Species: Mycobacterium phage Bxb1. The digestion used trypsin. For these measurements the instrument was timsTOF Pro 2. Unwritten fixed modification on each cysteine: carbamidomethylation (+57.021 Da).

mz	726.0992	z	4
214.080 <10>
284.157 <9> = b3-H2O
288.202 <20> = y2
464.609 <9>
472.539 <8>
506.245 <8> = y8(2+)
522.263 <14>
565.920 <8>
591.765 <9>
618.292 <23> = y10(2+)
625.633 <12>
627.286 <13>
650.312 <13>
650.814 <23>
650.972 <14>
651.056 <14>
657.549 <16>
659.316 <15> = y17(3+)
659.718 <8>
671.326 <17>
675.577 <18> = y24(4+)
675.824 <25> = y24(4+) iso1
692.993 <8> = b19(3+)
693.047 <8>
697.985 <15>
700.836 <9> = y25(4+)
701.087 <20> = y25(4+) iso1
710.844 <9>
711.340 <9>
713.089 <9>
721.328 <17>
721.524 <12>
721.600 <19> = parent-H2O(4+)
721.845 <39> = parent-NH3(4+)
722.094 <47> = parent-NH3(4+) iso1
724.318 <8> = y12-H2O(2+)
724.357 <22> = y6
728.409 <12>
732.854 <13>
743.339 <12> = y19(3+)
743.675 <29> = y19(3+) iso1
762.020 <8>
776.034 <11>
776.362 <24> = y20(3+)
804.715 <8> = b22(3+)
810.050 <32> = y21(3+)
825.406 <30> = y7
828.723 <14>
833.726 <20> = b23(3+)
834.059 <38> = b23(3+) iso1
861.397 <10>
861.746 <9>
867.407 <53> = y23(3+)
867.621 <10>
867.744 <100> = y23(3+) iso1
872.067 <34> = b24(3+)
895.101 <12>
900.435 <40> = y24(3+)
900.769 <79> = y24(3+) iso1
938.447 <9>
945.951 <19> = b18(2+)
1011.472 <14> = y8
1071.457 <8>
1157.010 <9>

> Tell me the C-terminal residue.
R, that is, arginine.

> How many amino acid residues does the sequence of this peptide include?
The peptide has 26 residues.

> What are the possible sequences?
TTVTATVHDISGRPDDSHWTFSSDLR
How sure: firm